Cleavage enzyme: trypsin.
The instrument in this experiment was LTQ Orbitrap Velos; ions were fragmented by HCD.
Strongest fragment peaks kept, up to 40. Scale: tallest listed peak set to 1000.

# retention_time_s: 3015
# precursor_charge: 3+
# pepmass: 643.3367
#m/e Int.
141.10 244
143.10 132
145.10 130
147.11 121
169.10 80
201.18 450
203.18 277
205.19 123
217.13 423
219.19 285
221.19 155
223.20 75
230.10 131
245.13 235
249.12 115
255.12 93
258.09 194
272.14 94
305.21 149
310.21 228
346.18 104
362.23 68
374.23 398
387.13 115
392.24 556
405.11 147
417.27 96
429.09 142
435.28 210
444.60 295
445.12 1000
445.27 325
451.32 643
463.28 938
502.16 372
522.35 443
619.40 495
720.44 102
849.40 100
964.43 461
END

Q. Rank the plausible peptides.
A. [iTRAQ8plex]-SAPC[Carbamidomethyl]EDPFTPAK[iTRAQ8plex]
Confidence: very high

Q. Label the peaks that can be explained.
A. {"b2": 463.28, "y1": 451.32, "b1": 392.24, "y3": 619.40, "b6": 964.43, "y2": 522.35, "int. PF-CO": 217.13, "int. PC[Carbamidomethyl]ED": 502.16, "b2-H2O": 445.27, "int. AP-CO": 141.10, "int. PF": 245.13, "y3(2+)": 310.21, "a2": 435.28, "int. PC[Carbamidomethyl]": 258.09, "cleaved tag": 305.21, "int. C[Carbamidomethyl]ED": 405.11, "int. PC[Carbamidomethyl]-CO": 230.10, "int. PC[Carbamidomethyl]E": 387.13, "int. FT": 249.12, "int. PFT": 346.18, "b5": 849.40, "int. AP": 169.10}

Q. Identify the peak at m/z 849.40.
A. m/z 849.40 corresponds to b5, i.e. the first 5 residues (SAPCE), charge 1+.

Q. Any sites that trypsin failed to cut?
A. No.

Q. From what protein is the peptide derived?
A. Nuclear pore complex protein Nup153 (Nup153, P49791, Rattus norvegicus), residues 590 to 601.